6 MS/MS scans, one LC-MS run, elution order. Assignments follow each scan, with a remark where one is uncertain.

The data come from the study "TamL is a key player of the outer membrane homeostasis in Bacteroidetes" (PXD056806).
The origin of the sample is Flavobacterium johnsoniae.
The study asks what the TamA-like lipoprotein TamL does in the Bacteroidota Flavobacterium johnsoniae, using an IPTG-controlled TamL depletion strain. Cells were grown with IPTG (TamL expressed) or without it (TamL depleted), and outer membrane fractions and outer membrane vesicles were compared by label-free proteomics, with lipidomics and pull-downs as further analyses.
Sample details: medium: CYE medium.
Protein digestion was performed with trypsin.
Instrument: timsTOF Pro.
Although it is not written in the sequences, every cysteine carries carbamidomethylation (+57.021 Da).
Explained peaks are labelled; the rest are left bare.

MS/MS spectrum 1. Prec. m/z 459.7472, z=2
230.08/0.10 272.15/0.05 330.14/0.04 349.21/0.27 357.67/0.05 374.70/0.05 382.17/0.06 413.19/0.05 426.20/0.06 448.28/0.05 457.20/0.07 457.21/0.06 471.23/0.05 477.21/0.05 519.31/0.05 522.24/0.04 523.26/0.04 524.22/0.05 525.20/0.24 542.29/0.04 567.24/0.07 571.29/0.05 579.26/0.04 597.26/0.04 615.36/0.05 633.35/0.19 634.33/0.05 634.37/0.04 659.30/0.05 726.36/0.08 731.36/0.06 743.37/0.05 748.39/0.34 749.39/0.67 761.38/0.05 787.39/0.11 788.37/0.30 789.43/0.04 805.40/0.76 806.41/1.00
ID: none found

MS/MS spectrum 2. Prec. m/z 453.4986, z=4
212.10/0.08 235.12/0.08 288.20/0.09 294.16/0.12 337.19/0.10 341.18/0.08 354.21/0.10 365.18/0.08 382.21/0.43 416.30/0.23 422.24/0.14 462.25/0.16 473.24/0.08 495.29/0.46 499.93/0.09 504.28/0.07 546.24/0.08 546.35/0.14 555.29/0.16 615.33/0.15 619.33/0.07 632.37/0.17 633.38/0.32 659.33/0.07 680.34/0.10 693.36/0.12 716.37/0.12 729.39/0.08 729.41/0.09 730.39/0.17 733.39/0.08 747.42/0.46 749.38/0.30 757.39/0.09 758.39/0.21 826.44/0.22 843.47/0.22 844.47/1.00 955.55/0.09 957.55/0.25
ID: unassigned

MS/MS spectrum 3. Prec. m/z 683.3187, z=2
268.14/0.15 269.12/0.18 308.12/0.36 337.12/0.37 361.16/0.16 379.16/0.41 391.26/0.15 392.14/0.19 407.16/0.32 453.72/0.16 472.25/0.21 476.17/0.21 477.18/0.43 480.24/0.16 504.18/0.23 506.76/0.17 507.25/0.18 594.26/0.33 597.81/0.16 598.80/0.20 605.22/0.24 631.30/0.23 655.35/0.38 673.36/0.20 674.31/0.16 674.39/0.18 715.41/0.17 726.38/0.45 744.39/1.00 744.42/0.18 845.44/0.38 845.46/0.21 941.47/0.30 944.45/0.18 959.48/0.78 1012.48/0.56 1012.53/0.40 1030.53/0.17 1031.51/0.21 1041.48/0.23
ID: no peptide assigned

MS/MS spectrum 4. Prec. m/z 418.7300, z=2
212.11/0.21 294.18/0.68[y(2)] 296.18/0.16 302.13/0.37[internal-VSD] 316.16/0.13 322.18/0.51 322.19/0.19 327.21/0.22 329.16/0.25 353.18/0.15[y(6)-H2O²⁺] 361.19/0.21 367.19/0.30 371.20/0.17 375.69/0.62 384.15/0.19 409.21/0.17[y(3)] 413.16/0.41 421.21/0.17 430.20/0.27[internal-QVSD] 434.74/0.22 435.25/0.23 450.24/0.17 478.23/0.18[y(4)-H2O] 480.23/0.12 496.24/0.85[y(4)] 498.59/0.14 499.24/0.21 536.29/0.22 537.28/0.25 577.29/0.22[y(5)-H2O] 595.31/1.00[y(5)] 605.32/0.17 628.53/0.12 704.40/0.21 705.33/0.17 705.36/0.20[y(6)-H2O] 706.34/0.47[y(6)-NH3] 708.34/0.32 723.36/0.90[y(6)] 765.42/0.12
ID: IQVSDFK
ID confidence: 95%

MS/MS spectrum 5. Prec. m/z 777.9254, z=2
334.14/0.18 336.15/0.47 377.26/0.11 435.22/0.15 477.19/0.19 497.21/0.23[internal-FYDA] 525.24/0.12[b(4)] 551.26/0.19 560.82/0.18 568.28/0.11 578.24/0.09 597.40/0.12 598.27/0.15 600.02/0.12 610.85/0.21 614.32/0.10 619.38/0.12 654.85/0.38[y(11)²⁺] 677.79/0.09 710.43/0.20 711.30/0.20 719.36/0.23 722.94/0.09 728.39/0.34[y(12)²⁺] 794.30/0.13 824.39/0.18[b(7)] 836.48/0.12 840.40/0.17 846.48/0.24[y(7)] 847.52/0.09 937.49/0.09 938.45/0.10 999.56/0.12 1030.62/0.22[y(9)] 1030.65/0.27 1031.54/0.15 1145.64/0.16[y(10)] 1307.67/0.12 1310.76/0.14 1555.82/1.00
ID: VFYDAIDIIETKK
ID confidence: 90%

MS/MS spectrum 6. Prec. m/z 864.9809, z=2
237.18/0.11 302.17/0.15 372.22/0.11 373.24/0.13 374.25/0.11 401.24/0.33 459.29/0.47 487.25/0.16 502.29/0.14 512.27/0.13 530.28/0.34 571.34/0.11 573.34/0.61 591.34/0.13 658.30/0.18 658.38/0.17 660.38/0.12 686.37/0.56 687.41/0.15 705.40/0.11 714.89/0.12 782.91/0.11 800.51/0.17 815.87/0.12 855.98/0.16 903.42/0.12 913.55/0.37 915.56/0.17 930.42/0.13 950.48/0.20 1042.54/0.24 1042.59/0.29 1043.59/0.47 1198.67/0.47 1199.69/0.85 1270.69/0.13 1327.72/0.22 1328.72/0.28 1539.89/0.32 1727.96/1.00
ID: none found
Several fragments fit a peptide of similar m/z: TSLVEGVENILNLQAK, charge 2, m/z 864.48; its peaks: b(3) 302.17, b(4) 401.24, y(4) 459.29, b(5) 530.28, y(5) 573.34, b(7) 686.37, y(8) 913.55, b(10) 1042.54, y(9) 1042.59, y(11) 1198.67, y(12) 1327.72